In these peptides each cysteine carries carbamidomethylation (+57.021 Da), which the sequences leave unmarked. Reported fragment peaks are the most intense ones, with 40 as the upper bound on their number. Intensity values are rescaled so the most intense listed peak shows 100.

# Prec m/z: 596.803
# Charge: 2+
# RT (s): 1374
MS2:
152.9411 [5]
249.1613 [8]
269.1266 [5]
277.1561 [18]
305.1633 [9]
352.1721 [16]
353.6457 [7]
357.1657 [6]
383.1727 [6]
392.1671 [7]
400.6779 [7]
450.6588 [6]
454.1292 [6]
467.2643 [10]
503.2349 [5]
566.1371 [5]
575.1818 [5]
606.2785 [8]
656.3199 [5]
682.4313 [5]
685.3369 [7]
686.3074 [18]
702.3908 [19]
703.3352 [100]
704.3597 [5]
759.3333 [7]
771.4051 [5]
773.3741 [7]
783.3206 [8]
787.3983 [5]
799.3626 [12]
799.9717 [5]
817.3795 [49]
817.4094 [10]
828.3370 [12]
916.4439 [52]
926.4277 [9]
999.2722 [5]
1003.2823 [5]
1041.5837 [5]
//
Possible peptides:
1. YIVNPSQSER | 0.90
Modified residues: none; Molecular formula: C51H81N15O18; Monoisotopic mass: 1191.5884 Da; Bonds covered: 4 of 9; Protein: Complement C3-like (LOC116042833, A0A8C9X3F2); Protein positions: 1425-1434
Fragment matches: 606.2785 (y5) | 703.3352 (y6) | 352.1721 (y6^2) | 817.3795 (y7) | 916.4439 (y8) | 277.1561 (b2) | 686.3074 (y6-NH3) | 799.3626 (y7-H2O) | 400.6779 (y7-NH3^2) | 249.1613 (a2)

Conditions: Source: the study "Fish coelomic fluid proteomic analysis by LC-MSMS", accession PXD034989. Protease used: trypsin. The mass spectrometer used for acquisition was timsTOF Pro.